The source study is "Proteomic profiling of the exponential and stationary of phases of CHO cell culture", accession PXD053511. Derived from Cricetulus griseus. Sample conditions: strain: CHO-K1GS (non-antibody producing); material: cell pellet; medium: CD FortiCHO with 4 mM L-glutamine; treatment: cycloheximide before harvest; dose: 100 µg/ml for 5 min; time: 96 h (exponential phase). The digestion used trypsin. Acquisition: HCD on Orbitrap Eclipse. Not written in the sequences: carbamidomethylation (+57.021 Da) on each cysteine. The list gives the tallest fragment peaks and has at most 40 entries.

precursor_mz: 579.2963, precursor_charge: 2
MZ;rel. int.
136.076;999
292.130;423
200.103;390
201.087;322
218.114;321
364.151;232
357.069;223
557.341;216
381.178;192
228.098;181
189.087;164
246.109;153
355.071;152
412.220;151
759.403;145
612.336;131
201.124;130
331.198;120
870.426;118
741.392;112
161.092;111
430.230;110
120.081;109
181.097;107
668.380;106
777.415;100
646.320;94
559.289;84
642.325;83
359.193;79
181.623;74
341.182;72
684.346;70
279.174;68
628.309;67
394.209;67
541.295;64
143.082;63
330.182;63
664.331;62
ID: STGLAFSLYQA
Probability correct: 99%
Formula: C53H80N12O17
Monoisotopic mass: 1156.5764 Da
Matched intensity: 73%
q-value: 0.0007
Neutral mass: 1156.578 Da
Order not fixed by the main ion series: S1-T2, F6-S7, Q10-A11
Fragment assignments: 218.11 -> y2+ | 381.18 -> y3+ | 189.09 -> b2+ | 246.11 -> b3+ | 359.19 -> b4+ | 430.23 -> b5+ | 664.33 -> b7+ | 777.42 -> b8+ | 200.10 -> y2-H2O+ | 201.09 -> y2-NH3+ | 364.15 -> y3-NH3+ | 228.10 -> b3-H2O+ | 341.18 -> b4-H2O+ | 412.22 -> b5-H2O+ | 559.29 -> b6-H2O+ | 646.32 -> b7-H2O+ | 759.40 -> b8-H2O+ | 161.09 -> a2+ | 331.20 -> a4+ | 201.12 -> internal SL | 292.13 -> internal YQ | 120.08 -> imm(F) | 136.08 -> imm(Y)